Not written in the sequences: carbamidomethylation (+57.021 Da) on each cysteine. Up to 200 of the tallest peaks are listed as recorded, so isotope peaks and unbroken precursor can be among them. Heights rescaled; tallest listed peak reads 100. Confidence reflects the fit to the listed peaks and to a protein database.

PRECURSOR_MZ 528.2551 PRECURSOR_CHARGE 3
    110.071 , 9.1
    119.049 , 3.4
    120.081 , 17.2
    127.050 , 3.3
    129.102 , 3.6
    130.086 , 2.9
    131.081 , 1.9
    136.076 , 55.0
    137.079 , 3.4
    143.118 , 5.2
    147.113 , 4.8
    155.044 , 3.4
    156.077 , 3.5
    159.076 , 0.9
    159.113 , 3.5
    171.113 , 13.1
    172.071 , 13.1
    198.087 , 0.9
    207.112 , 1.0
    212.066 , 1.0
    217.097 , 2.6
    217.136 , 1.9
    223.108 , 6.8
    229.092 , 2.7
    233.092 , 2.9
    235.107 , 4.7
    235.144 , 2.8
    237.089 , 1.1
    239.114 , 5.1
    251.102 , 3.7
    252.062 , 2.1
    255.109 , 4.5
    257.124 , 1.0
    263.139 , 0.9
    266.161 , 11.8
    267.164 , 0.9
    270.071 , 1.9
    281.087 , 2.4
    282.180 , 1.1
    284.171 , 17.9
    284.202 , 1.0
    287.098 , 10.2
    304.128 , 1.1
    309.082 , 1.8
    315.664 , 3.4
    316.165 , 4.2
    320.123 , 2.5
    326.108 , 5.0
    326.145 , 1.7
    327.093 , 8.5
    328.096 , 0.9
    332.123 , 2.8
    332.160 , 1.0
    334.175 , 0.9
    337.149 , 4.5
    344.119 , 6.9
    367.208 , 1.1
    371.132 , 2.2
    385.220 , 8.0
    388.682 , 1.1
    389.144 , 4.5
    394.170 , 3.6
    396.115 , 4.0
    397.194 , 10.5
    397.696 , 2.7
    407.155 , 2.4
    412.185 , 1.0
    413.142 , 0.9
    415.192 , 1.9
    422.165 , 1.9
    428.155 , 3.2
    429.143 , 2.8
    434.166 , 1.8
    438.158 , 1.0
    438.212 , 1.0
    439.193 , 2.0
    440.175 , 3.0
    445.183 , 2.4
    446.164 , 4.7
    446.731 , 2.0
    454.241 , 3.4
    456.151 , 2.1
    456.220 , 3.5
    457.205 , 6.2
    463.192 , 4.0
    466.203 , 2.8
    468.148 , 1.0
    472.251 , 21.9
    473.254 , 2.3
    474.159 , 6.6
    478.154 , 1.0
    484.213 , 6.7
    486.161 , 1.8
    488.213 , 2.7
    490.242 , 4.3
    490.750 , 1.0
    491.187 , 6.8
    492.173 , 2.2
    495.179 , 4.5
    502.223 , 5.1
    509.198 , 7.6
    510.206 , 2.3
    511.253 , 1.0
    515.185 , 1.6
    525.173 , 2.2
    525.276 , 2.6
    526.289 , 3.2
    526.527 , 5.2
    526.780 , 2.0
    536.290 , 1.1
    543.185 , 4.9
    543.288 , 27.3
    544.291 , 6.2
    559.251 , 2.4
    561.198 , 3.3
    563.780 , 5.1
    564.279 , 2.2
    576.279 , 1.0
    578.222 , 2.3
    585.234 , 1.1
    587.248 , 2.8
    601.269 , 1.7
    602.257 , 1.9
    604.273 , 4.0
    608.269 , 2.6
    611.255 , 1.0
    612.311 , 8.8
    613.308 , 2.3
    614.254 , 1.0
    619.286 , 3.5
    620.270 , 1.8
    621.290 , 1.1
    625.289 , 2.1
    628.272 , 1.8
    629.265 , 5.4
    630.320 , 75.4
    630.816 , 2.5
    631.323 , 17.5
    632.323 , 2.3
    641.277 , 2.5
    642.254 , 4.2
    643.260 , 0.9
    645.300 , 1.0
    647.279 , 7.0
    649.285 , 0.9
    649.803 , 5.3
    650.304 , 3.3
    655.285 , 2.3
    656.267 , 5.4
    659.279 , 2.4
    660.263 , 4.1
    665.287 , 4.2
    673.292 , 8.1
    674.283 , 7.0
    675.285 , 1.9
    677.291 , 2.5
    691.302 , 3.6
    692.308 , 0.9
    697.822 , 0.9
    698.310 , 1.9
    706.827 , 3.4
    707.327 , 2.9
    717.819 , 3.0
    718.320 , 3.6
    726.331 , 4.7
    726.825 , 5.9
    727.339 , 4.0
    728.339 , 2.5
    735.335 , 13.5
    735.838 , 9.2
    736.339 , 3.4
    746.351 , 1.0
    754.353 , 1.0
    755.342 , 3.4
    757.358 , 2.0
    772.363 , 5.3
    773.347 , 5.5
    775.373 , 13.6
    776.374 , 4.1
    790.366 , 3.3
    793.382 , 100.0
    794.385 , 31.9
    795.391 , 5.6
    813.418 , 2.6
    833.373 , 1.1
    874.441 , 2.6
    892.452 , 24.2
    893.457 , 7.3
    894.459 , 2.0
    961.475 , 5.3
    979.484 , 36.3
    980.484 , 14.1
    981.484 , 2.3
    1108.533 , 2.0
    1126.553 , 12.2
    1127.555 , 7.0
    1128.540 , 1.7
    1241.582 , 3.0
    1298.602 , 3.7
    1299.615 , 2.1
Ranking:
#1 IGNGDFSVYSASTHK | 0.99
Mods: none; Chemical formula: C69H103N19O24; Theoretical neutral mass: 1581.7423 Da; Error: +0.7 ppm; Backbone bonds with an ion: 14 of 14; Source protein: Hypoxia-inducible factor 1-alpha inhibitor (HIF1AN, Q9NWT6); Location: 85-99; Organism: Homo sapiens
Peak annotations: 110.071 (imm H) | 120.081 (imm F) | 129.102 (y1-H2O) | 130.086 (y1-NH3) | 131.081 (internal SA-CO) | 136.076 (imm Y) | 137.079 (imm Y isotope) | 143.118 (a2) | 147.113 (y1) | 159.076 (internal SA) | 171.113 (b2) | 172.071 (internal GN) | 207.112 (internal FS-CO) | 217.097 (internal FS-H2O) | 223.108 (internal YS-CO) | 229.092 (internal GNG) | 233.092 (internal YS-H2O) | 235.107 (internal FS) | 235.144 (internal VY-CO) | 239.114 (internal TH) | 251.102 (internal YS) | 263.139 (internal VY) | 266.161 (y2-H2O) | 267.164 (y2-H2O isotope) | 284.171 (y2) | 287.098 (internal NGD) | 315.664 (y6++) | 316.165 (internal FSV-H2O) | 320.123 (internal GDF) | 326.145 (internal STH) | 334.175 (internal FSV) | 344.119 (internal GNGD) | 367.208 (y3-H2O) | 385.220 (y3) | 388.682 (y7-NH3++) | 397.194 (y7++) | 397.696 (y7++ isotope) | 407.155 (internal GDFS) | 434.166 (internal NGDF) | 438.212 (y8-NH3++) | 439.193 (b5-H2O) | 440.175 (b5-NH3) | 446.731 (y8++) | 454.241 (y4-H2O) | 457.205 (b5) | 472.251 (y4) | 473.254 (y4 isotope) | 490.242 (y9++) | 525.276 (y5-H2O) | 543.288 (y5) | 544.291 (y5 isotope) | 563.780 (y10++) | 564.279 (y10++ isotope) | 576.279 (a6) | 587.248 (b6-NH3) | 604.273 (b6) | 612.311 (y6-H2O) | 621.290 (y11++) | 630.320 (y6) | 631.323 (y6 isotope) | 632.323 (y6 2nd isotope) | 649.803 (y12++) | 650.304 (y12++ isotope) | 673.292 (b7-H2O) | 674.283 (b7-NH3) | 675.285 (b7-NH3 isotope) | 691.302 (b7) | 692.308 (b7 isotope) | 697.822 (y13-H2O++) | 698.310 (y13-NH3++) | 706.827 (y13++) | 707.327 (y13++ isotope) | 726.331 (y14-H2O++) | 726.825 (y14-NH3++) | 735.335 (y14++) | 735.838 (y14++ isotope) | 736.339 (y14++ 2nd isotope) | 772.363 (b8-H2O) | 773.347 (b8-NH3) | 775.373 (y7-H2O) | 776.374 (y7-H2O isotope) | 790.366 (b8) | 793.382 (y7) | 794.385 (y7 isotope) | 795.391 (y7 2nd isotope) | 874.441 (y8-H2O) | 892.452 (y8) | 893.457 (y8 isotope) | 894.459 (y8 2nd isotope) | 961.475 (y9-H2O) | 979.484 (y9) | 980.484 (y9 isotope) | 981.484 (y9 2nd isotope) | 1108.533 (y10-H2O) | 1126.553 (y10) | 1127.555 (y10 isotope) | 1241.582 (y11) | 1298.602 (y12) | 1299.615 (y12 isotope)

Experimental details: Source species: Homo sapiens. For these spectra the fragmentation method was HCD.